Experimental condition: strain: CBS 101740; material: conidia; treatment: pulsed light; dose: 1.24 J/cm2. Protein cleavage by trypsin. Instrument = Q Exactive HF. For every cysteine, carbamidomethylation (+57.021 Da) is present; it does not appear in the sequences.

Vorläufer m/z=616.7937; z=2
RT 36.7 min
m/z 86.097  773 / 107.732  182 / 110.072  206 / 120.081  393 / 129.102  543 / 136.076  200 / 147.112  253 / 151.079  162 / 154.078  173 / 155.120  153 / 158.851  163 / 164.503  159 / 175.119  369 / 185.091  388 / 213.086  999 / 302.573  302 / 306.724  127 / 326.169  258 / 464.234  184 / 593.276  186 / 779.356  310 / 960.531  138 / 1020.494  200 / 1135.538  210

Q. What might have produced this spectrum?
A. PDLQWETSEK
P(correct): 0.99

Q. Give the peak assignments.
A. y(1) 147.112; y(4) 464.234; y(5) 593.276; y(6) 779.356; y(8) 1020.494; b(2) 213.086; b(3) 326.169; y(1)-H2O 129.102; a(2) 185.091; Imm-L/I 86.097

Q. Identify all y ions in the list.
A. y1, y4, y5, y6 and y8.

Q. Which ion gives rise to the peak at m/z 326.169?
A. Assignment for m/z 326.169: b(3), i.e. the first 3 residues (PDL), charge 1+.

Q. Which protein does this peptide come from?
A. Uncharacterized protein (ASPBRDRAFT_191808, A0A1L9UV60), residues 150 to 159.

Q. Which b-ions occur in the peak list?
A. b2 and b3.